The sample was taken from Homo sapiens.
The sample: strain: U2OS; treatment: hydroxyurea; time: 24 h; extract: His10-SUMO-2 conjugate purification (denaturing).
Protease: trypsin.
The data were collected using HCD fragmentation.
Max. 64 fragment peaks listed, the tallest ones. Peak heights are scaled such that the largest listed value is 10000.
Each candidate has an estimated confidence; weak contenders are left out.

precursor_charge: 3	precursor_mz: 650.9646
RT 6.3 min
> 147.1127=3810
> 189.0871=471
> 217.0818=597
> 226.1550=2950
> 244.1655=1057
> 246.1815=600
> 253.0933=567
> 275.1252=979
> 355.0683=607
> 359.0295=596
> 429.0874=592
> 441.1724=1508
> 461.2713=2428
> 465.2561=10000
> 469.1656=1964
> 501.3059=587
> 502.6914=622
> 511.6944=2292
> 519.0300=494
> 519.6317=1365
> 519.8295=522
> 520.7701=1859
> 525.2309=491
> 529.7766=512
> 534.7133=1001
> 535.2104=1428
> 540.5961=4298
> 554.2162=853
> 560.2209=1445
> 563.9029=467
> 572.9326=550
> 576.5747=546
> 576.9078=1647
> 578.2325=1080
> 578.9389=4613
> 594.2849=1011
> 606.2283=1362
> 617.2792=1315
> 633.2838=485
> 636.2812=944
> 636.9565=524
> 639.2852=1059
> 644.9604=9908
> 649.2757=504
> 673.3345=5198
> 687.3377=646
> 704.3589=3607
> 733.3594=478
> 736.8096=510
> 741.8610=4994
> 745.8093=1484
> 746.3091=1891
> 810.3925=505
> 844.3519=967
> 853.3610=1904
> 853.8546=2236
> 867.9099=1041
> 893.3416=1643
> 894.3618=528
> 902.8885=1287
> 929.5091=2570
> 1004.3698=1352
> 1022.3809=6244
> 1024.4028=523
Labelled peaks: 147.11 [y1], 246.18 [y2], 461.27 [y4], 704.36 [y6], 929.51 [y8], 465.26 [y8^2+], 529.78 [y9^2+], 673.33 [y12^2+], 741.86 [y13^2+], 810.39 [y14^2+], 540.60 [y14^3+], 867.91 [y15^2+], 578.94 [y15^3+], 617.28 [y16^3+], 217.08 [b2], 469.17 [b4], 606.23 [b5], 893.34 [b8], 1022.38 [b9], 511.69 [b9^2+], 560.22 [b10^2+], 745.81 [b13^2+], 853.36 [b15^2+], 902.89 [b16^2+], 687.34 [y6-17], 520.77 [y9-18^2+], 733.36 [y13-17^2+], 1004.37 [b9-18], 502.69 [b9-18^2+], 736.81 [b13-18^2+], 844.35 [b15-18^2+], 189.09 [a2], 441.17 [a4], 578.23 [a5], 644.96 [p-18^3+], 226.16 [internal-PK], 253.09 [internal-DH], 275.13 [internal-HH], 746.31 [b13^2+ 13C]
Candidate peptides: {"TDDHHGTEEPKQDTNVK": "99%"}
Modified residues: none
Elemental formula: C79H123N25O33
Monoisotopic mass: 1949.8715 Da
Matched intensity: 82%
Bond coverage: 12 of 16
Source protein: Zinc finger protein 281 (ZNF281, Q9Y2X9)
Observed mass: 1949.872 Da
Order not fixed by the main ion series: G6-E8, Q12-D13, T14-N15